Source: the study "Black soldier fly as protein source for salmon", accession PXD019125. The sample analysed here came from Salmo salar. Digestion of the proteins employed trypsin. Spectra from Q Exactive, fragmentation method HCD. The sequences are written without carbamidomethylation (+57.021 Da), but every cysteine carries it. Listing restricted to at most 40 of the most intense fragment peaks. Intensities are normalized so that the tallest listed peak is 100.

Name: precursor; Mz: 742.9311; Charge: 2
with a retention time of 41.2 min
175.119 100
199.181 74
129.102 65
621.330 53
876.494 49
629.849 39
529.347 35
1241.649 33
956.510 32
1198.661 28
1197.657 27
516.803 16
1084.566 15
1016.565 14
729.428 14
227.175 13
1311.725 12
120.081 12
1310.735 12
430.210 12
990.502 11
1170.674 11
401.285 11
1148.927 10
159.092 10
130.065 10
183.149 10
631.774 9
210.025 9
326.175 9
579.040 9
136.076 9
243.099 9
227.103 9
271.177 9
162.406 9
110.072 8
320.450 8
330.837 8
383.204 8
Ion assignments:
y1 175.12
y3 401.29
y4 529.35
y6 729.43
y7 876.49
y8++ 516.80
y10++ 629.85
b2 227.18
b8 956.51
b9 1084.57
b10 1197.66
b11 1310.74
y2-NH3 271.18
y10-NH3 1241.65
y10-NH3++ 621.33
a2 199.18
internal PE 227.10
internal PER 383.20
immonium F 120.08
b10 isotope 1198.66
Candidate: LLPERFAEQLIR [0.99]
Mass error: -2.3 ppm | Matched intensity: 70% | Stretches of unproven order: P3-E4, A7-E8